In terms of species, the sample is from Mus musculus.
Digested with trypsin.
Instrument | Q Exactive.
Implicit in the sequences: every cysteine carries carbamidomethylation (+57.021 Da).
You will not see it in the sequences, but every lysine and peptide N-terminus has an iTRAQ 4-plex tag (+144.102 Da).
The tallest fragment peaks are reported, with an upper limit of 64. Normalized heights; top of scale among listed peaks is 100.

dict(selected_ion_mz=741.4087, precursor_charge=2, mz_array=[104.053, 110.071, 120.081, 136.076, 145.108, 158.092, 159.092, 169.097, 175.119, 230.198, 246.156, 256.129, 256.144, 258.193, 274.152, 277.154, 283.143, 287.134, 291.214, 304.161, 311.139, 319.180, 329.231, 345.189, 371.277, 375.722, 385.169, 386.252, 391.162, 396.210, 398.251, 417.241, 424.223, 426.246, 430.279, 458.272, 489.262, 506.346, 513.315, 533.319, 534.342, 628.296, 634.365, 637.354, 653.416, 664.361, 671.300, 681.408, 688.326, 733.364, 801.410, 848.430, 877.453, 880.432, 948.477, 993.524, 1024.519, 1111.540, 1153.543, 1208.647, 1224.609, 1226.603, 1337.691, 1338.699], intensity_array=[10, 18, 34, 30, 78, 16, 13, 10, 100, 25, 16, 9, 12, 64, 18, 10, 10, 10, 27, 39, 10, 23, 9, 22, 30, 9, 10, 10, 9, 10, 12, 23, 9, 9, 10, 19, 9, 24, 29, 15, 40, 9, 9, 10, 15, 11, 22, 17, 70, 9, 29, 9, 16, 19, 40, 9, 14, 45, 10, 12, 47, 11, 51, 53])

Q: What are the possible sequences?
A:
  LLYFLPASEER	0.99

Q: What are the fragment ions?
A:
175.119	y1+
304.161	y2+
688.326	y6+
801.410	y7+
948.477	y8+
1111.540	y9+
258.193	b1+
371.277	b2+
534.342	b3+
681.408	b4+
158.092	y1-NH3+
287.134	y2-NH3+
671.300	y6-NH3+
230.198	a1+
506.346	a3+
653.416	a4+
169.097	int(PA)
256.129	int(PAS)
277.154	int(LY)
283.143	int(YF-CO)
311.139	int(YF)
385.169	int(PASE)
424.223	int(LYF)
120.081	imm F
136.076	imm Y
145.108	whole tag

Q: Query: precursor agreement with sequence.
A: Theoretical m/z 741.4097; mass error -1.3 ppm.

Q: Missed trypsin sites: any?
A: No.

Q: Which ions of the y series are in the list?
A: y1, y2, y6, y7, y8 and y9.

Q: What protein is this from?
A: Cytoplasmic dynein 2 heavy chain 1 (Dync2h1, Q45VK7), residues 344 to 354.